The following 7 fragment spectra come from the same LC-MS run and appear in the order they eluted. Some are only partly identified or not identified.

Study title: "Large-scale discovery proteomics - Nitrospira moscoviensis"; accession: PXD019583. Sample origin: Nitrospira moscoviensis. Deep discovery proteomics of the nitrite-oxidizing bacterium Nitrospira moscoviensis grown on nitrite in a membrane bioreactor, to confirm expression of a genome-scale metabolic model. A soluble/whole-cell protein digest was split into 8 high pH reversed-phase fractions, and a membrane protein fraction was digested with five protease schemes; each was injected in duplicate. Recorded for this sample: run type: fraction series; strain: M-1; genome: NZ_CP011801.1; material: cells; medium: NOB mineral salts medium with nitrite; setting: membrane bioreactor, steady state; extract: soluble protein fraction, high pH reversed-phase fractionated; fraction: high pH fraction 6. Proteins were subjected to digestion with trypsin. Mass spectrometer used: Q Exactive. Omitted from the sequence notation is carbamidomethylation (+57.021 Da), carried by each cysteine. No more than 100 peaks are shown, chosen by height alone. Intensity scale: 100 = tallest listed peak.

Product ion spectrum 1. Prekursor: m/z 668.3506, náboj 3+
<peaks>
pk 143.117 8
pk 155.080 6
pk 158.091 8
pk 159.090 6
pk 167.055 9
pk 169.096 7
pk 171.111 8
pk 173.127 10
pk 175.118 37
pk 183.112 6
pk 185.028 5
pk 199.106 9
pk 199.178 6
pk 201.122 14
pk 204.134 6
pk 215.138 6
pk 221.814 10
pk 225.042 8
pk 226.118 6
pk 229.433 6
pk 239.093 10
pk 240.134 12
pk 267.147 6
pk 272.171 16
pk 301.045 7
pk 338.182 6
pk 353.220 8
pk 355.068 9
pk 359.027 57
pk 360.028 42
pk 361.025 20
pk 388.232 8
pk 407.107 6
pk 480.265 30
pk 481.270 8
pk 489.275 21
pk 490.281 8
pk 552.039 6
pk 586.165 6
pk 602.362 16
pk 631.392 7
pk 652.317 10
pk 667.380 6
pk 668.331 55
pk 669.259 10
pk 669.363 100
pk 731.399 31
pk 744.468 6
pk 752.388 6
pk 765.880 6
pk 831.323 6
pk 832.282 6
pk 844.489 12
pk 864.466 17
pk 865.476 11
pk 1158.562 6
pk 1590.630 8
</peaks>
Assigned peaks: {"155.080": "b2-H2O", "158.091": "y1-NH3", "175.118": "y1", "388.232": "y3", "489.275": "y4", "490.281": "y4 isotope", "602.362": "y5", "731.399": "y6", "844.489": "y7", "1158.562": "b11"}
What it could be: {"ATDTPQKTDSLIELTVNR with an M+1 precursor": "90%"}

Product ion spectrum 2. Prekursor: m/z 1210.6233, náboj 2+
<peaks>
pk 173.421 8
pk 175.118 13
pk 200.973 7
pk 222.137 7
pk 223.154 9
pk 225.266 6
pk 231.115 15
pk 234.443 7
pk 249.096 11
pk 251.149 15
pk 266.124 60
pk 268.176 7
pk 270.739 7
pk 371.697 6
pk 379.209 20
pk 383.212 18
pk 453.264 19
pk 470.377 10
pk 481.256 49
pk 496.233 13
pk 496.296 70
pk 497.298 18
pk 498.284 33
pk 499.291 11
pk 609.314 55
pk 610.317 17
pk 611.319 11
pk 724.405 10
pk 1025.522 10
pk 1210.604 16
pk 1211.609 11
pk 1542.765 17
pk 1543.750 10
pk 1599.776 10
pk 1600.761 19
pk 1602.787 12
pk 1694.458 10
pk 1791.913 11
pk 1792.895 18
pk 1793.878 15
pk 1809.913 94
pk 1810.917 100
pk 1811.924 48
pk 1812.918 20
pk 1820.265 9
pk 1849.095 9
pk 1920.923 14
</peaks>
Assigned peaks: {"175.118": "y1", "223.154": "int. IH-CO", "231.115": "b2", "251.149": "int. IH", "266.124": "int. HQ", "379.209": "int. IHQ", "383.212": "y3", "453.264": "a4", "481.256": "b4", "496.296": "y4", "497.298": "y4 isotope", "609.314": "b5", "610.317": "b5 isotope", "611.319": "b5 2nd isotope", "724.405": "y6", "1025.522": "y9", "1542.765": "y14", "1599.776": "y15", "1791.913": "y17-H2O", "1792.895": "y17-NH3", "1809.913": "y17", "1810.917": "y17 isotope", "1811.924": "y17 2nd isotope", "1812.918": "y17 3rd isotope"}
What it could be: {"VMIHQPLGGFQGQATEIDIHAR with an M+2 precursor": "90%"}

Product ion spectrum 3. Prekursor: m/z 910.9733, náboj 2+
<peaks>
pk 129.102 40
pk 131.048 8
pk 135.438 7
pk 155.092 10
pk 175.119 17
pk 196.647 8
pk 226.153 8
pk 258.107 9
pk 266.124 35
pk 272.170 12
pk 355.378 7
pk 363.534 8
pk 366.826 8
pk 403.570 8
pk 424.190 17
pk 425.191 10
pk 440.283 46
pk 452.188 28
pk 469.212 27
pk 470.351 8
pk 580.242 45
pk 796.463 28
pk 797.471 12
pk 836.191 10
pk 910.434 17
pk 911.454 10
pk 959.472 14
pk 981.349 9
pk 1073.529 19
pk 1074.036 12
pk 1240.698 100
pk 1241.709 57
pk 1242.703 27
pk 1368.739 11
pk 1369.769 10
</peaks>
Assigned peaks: {"175.119": "y1", "266.124": "int. QH", "424.190": "a4", "425.191": "a4 isotope", "452.188": "b4", "580.242": "b5", "796.463": "y7", "797.471": "y7 isotope", "1240.698": "y11", "1241.709": "y11 isotope", "1242.703": "y11 2nd isotope", "1368.739": "y12"}
What it could be: {"DAQHQPLSFPPIINSR with an M+1 precursor": "90%"}

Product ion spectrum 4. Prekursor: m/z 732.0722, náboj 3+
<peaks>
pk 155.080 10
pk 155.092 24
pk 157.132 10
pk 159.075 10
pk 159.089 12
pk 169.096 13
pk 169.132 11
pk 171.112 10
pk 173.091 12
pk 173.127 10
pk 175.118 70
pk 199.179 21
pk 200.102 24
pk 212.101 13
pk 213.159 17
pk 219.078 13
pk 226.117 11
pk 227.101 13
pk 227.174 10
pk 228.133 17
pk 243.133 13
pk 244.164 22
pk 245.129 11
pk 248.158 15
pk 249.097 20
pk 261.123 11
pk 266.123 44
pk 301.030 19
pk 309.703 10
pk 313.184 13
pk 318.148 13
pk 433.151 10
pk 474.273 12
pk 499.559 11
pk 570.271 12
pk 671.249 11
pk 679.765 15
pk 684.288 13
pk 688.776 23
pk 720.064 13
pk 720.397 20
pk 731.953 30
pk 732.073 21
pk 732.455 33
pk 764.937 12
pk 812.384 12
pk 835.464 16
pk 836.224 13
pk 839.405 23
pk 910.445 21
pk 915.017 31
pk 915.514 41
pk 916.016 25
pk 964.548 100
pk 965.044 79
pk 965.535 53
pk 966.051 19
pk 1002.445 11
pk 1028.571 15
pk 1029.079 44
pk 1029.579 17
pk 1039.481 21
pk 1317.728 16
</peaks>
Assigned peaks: {"175.118": "y1", "249.097": "b2-NH3", "266.123": "b2", "764.937": "b15++", "835.464": "y7", "915.017": "y17++", "915.514": "y17++ isotope", "916.016": "y17++ 2nd isotope", "964.548": "y18++", "965.044": "y18++ isotope", "1028.571": "y19++", "1029.079": "y19++ isotope", "1029.579": "y19++ 2nd isotope"}
What it could be: {"HQVGSVLRPAALEGLVLYDR with an M+1 precursor": "90%"}

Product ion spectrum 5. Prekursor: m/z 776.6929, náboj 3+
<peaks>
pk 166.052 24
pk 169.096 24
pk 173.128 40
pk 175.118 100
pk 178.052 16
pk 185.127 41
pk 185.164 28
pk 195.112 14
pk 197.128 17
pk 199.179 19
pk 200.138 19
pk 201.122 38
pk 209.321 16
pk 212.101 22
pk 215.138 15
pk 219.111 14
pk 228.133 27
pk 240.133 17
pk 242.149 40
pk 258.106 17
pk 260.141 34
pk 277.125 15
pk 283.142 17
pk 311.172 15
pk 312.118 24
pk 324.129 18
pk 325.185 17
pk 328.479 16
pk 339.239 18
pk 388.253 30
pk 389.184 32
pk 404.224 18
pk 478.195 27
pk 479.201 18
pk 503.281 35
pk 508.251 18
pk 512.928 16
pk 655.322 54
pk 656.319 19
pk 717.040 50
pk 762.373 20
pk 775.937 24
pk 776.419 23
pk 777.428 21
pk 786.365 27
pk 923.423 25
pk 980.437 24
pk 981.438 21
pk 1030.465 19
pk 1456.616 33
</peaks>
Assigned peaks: {"175.118": "y1", "242.149": "int. AAV", "258.106": "int. AGE", "260.141": "b2", "389.184": "b3", "508.251": "y4", "655.322": "y5", "656.319": "y5 isotope", "786.365": "y6", "923.423": "y7", "980.437": "y8", "981.438": "y8 isotope"}
What it could be: {"MKEEAAVLAGEMSGHMFFADR with an M+1 precursor": "90%"}

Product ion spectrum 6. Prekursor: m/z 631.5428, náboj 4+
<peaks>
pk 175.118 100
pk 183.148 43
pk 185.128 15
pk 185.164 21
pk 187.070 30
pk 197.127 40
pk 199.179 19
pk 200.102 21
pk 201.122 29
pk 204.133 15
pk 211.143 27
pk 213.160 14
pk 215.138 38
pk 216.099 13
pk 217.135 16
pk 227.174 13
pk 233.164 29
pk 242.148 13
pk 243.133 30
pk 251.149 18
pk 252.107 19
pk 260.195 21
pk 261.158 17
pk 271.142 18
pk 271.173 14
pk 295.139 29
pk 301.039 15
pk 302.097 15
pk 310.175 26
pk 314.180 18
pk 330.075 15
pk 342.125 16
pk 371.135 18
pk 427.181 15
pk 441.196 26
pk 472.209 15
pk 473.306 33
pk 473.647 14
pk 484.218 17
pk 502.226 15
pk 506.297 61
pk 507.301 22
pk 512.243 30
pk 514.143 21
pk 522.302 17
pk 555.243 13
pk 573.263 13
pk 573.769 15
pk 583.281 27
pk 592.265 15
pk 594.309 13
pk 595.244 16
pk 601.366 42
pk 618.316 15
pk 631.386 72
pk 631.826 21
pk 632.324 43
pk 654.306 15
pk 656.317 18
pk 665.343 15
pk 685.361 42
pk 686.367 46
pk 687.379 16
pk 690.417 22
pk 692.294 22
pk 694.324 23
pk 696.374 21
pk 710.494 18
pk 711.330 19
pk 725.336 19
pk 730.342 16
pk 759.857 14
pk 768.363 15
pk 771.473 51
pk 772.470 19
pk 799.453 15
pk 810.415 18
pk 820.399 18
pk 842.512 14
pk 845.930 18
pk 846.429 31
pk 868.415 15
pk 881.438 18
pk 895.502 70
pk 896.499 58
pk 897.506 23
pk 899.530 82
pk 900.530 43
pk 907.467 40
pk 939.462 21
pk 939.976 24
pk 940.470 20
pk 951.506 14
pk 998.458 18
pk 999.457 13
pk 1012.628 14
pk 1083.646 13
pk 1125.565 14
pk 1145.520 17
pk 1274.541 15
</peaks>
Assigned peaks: {"204.133": "y2", "314.180": "y3-H2O", "573.263": "y9++", "573.769": "y9++ isotope", "592.265": "y5", "692.294": "b6", "694.324": "y11++", "759.857": "y12++", "940.470": "b9-CH4SO", "998.458": "y8", "999.457": "y8 isotope", "1145.520": "y9", "1274.541": "y10"}
What it could be: {"GM[Oxidation]TKEEIAQMLEFYDKEMQGK with an M+1 precursor": "40%", "something unlisted": "60%"}

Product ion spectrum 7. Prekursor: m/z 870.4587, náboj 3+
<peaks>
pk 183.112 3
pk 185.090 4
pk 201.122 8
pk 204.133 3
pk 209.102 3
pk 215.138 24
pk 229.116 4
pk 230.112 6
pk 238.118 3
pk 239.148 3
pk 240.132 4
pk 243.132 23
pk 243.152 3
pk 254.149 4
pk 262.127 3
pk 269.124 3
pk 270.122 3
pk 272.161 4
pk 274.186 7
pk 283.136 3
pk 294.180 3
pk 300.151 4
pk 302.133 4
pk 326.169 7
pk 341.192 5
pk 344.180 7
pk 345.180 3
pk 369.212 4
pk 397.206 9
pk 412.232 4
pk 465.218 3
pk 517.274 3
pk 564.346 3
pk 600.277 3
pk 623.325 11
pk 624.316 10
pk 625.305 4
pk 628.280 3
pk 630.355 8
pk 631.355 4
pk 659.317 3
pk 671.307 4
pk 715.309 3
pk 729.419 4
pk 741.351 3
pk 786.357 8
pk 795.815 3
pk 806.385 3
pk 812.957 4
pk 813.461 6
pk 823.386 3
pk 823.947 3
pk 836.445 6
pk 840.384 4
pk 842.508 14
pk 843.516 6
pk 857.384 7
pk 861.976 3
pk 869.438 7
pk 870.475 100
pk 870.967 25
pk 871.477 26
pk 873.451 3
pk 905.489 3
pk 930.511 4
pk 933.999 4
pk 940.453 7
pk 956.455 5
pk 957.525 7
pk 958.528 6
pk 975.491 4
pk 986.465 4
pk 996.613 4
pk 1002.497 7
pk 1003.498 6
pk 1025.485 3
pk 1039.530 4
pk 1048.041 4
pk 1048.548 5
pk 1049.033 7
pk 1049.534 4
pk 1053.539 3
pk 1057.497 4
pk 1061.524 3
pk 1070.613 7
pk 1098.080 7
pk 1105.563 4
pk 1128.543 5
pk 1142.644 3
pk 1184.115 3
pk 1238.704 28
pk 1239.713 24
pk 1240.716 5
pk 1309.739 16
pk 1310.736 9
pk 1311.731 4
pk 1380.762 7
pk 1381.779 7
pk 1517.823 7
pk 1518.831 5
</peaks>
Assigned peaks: {"215.138": "a2", "240.132": "int. AAP", "243.132": "b2", "274.186": "y2", "300.151": "int. AID", "302.133": "int. ETA", "326.169": "b3-H2O", "344.180": "b3", "345.180": "b3 isotope", "397.206": "b4-H2O", "517.274": "y4", "630.355": "y5", "631.355": "y5 isotope", "729.419": "y6", "842.508": "y7", "843.516": "y7 isotope", "957.525": "y8", "958.528": "y8 isotope", "1039.530": "y19-NH3++", "1048.041": "y19++", "1048.548": "y19++ isotope", "1070.613": "y9", "1238.704": "y11", "1239.713": "y11 isotope", "1240.716": "y11 2nd isotope", "1309.739": "y12", "1310.736": "y12 isotope", "1311.731": "y12 2nd isotope", "1380.762": "y13", "1517.823": "y14", "1518.831": "y14 isotope"}
What it could be: {"IETAVTQYGQHAAPAIDLVLNEVR with an M+1 precursor": "75%", "IETAVTQYGQ[Deamidated]HAAPAIDLVLNEVR": "10%"}
Either deamidation, or the instrument picked a heavier isotope.